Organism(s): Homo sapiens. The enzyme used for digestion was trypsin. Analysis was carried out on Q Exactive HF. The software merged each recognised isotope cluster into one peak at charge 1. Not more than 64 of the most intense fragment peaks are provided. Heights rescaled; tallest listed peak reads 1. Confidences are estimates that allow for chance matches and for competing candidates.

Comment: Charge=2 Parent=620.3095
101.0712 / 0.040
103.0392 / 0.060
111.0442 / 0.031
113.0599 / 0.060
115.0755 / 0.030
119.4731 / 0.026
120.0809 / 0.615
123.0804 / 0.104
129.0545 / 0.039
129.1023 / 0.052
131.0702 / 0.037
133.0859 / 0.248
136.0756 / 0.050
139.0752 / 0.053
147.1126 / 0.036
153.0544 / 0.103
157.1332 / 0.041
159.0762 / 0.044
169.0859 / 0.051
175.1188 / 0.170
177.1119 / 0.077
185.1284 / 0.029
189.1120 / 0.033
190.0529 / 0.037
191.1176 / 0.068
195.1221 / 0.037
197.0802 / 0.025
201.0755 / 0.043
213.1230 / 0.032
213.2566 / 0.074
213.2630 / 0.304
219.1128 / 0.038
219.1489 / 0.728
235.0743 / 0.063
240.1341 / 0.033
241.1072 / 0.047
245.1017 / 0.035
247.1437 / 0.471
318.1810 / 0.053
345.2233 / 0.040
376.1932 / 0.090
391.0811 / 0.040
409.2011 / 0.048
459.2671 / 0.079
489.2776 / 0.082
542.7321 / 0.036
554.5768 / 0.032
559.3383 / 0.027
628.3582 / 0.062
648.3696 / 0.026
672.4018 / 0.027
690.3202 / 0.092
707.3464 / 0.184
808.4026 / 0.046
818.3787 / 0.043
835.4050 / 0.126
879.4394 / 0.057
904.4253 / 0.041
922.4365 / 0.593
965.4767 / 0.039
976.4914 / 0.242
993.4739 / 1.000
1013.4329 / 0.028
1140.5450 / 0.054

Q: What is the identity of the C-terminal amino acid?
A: Arginine, symbol R.

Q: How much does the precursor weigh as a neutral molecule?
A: With 1.00728 as the proton mass, (m/z − 1.00728) × 2 = 1238.604 Da.

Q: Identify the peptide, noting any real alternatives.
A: VFASQW(diox)LNSR
P(correct): 90%

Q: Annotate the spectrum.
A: {"y1+ +R": 175.1188, "y3+ +NS": 376.1932, "y4+ +L": 489.2776, "y5+ +W(diox)": 707.3464, "y6+ +Q": 835.4050, "y7+ +S": 922.4365, "y8+ +A": 993.4739, "y9+ +F": 1140.5450, "b2+ +VF": 247.1437, "b3+ +A": 318.1810, "y5-NH3+": 690.3202, "y6-NH3+": 818.3787, "y6-H2O++": 409.2011, "y7-H2O+": 904.4253, "a2+": 219.1489, "internal AS": 159.0762, "internal FA-CO": 191.1176, "internal FA": 219.1128, "Imm-Q": 101.0712, "Imm-F": 120.0809}

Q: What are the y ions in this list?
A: y1, y3, y4, y5, y6, y7, y8 and y9.

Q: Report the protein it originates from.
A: DDB1- and CUL4-associated factor 12-like protein 1 (DCAF12L1, Q5VU92), residues 100 to 109.